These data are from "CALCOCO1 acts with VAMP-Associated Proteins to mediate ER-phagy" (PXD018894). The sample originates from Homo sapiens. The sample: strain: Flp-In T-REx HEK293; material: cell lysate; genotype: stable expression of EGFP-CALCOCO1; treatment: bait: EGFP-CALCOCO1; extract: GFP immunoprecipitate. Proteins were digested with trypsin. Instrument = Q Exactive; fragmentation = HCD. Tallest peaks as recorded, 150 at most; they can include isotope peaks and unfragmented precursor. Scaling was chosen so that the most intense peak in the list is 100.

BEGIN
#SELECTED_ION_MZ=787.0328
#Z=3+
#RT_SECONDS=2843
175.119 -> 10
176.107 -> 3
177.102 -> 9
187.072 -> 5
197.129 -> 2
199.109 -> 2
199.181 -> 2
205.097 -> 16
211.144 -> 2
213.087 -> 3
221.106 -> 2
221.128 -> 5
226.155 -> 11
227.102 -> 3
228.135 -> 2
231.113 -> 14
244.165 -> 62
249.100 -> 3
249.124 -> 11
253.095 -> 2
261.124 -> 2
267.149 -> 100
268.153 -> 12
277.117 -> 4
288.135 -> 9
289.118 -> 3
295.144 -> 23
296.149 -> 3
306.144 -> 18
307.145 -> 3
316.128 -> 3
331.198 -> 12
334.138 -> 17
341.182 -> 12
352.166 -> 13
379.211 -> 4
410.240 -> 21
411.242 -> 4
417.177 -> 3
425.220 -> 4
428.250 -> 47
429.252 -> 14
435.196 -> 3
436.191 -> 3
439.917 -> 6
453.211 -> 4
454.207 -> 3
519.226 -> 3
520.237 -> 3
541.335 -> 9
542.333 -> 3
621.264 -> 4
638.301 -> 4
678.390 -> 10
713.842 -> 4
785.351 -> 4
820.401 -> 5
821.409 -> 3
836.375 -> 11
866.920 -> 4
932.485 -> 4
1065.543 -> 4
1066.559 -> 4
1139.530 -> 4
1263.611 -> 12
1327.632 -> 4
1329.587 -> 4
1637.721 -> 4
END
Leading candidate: FFGEFTGFVDM(+15.99)C(+57.02)VQHIPSPK (confident, 99%)
Chemical formula: C109H155N25O30S2 | Calculated monoisotopic mass: 2358.0813 Da | Share of listed intensity explained: 78% | Bond coverage: 9 of 19 | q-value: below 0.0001 | Taxon: Homo sapiens | Residues the ladder does not order: E4-F8, V9-M11, C12-Q14, P19-K20
Interpreted peaks: 177.102 int(FG-CO); 187.072 int(GE); 205.097 int(FG); 211.144 int(IP); 221.128 int(FT-CO); 226.155 y2-H2O; 228.135 int(VQ); 231.113 int(FT-H2O); 244.165 y2; 249.124 int(FT); 267.149 a2; 268.153 a2 isotope; 277.117 int(EF); 288.135 int(FTG-H2O); 295.144 b2; 296.149 b2 isotope; 306.144 int(FTG); 307.145 int(FTG) isotope; 316.128 int(FGE-H2O); 331.198 y3; 334.138 int(FGE); 352.166 b3; 379.211 int(QHI); 410.240 y4-H2O; 411.242 y4-H2O isotope; 428.250 y4; 429.252 y4 isotope; 453.211 int(FTGF); 541.335 y5; 542.333 y5 isotope; 678.390 y6; 713.842 y12^2+; 1065.543 y9; 1263.611 y11-CH4SO